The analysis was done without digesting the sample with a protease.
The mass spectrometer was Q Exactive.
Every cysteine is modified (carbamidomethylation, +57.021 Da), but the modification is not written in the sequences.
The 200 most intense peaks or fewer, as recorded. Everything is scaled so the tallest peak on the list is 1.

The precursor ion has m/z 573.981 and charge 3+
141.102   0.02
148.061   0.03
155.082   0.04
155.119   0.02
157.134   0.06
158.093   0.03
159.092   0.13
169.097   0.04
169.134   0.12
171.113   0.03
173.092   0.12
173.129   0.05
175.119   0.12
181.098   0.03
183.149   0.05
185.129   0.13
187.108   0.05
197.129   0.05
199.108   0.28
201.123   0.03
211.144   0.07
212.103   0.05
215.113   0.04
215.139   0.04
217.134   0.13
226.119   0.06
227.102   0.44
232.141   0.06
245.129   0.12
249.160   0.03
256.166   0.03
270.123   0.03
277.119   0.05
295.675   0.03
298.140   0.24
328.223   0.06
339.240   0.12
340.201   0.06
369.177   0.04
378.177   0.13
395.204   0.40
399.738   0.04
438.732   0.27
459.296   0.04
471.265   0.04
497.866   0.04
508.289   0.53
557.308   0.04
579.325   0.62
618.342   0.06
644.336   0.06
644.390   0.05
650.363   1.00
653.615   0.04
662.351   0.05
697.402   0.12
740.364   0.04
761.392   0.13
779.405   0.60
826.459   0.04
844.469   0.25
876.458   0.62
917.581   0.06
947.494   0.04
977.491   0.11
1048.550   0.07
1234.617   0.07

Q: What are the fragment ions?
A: y1 (175.119) | y2 (232.141) | y3 (395.204) | y4 (508.289) | y5 (579.325) | y6 (650.363) | y7 (779.405) | y8 (876.458) | y8++ (438.732) | y9 (947.494) | y10 (1048.550) | y11 (1234.617) | b2 (245.129) | b7 (844.469) | b8++ (471.265) | y1-NH3 (158.093) | y2-NH3 (215.113) | y3-NH3 (378.177) | y7-H2O (761.392) | b3-H2O (340.201) | b7-H2O (826.459) | a2 (217.134) | internal-AP-CO (141.102) | internal-TA-H2O (155.082) | internal-AL-CO (157.134) | internal-AP (169.097) | internal-TA (173.092) | internal-PI-CO (183.149) | internal-AL (185.129) | internal-PE-CO (199.108) | internal-PI (211.144) | internal-PE (227.102) | internal-AAL (256.166) | internal-APE (298.140) | internal-PIK (339.240) | internal-APEA (369.177) | internal-PIKWTA (697.402) | imm. W (159.092)

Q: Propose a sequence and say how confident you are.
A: FPIKWTAPEAALYGR
Est. probability: 0.99
Other contenders: -

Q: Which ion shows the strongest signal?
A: The ion observed at m/z 650.363 is y6. It represents the last 6 residues (AALYGR), charge 1+.